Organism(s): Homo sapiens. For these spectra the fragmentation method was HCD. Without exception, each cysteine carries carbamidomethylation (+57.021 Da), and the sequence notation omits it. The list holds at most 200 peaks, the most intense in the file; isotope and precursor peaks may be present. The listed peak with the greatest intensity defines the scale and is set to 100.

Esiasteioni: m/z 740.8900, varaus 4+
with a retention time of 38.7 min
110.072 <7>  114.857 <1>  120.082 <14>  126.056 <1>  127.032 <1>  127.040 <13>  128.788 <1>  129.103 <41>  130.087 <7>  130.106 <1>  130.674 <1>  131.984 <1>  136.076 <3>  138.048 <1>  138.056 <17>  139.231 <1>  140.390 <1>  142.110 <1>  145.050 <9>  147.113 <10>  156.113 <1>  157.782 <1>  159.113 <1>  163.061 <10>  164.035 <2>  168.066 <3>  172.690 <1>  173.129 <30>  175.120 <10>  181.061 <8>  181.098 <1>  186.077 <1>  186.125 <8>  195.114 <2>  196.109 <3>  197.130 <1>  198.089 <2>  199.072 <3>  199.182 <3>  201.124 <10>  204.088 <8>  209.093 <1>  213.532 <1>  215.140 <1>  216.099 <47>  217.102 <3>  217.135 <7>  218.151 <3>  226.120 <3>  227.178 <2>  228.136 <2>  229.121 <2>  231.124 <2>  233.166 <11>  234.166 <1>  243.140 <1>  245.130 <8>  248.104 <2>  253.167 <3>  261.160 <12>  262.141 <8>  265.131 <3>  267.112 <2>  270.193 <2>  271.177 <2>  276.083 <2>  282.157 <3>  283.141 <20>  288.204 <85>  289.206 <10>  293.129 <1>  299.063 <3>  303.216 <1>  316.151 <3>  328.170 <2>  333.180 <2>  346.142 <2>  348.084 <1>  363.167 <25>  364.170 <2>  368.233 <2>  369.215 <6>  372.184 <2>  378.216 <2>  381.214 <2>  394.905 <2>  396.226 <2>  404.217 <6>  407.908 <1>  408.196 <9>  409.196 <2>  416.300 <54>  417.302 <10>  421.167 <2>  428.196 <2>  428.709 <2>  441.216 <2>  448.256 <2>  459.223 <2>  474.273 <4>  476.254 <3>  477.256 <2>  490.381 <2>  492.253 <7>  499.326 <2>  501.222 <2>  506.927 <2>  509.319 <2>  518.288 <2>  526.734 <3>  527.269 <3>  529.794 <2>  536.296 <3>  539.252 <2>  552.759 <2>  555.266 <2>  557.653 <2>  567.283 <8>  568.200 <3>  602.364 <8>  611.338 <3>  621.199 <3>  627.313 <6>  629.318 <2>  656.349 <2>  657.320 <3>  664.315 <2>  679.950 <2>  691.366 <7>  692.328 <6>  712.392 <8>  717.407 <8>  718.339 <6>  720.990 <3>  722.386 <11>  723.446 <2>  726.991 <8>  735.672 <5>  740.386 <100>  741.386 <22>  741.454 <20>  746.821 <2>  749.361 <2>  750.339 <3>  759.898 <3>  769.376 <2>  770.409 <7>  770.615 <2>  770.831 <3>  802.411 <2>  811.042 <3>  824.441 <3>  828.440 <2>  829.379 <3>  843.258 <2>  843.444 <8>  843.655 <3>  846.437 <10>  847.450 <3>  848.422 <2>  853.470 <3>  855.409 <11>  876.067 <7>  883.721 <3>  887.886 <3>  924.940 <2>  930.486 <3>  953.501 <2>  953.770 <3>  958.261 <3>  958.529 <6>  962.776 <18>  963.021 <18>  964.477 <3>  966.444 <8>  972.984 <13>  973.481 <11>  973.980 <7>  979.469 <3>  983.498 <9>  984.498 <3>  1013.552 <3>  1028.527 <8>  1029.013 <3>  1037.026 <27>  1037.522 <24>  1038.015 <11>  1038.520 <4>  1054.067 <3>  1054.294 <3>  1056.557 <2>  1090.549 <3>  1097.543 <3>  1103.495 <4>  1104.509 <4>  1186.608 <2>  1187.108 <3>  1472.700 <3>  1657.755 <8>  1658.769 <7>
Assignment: KSQFLINGKPFYFHGVNKHEDADIR
Confidence in the match: probable
Calculated mass: 2959.5093 Da
Share of listed intensity explained: 28%
Taxon: Homo sapiens
Measured neutral mass: 2959.531 Da
Order not shown by the fragments: K1-G8, P10-Y12, F13-H14, G15-V16, A22-D23
Marked peaks: 110.07 imm H; 120.08 imm F; 136.08 imm Y; 175.12 y1; 270.19 y2-H2O; 271.18 y2-NH3; 288.20 y2; 289.21 y2 isotope; 363.17 internal SQF; 364.17 internal SQF isotope; 408.20 internal PFY; 409.20 internal PFY isotope; 474.27 y4; 476.25 internal SQFL; 477.26 internal SQFL isotope; 492.25 y8++; 555.27 internal PFYF; 627.31 y11++; 692.33 internal PFYFH; 712.39 b12++; 718.34 y6; 769.38 y13++; 855.41 y7; 964.48 y16-NH3++; 972.98 y16++; 973.48 y16++ isotope; 973.98 y16++ 2nd isotope; 983.50 y8; 984.50 y8 isotope; 1028.53 y17-NH3++; 1037.03 y17++; 1037.52 y17++ isotope; 1038.02 y17++ 2nd isotope; 1038.52 y17++ 3rd isotope; 1097.54 y9; 1186.61 b20++; 1187.11 b20++ isotope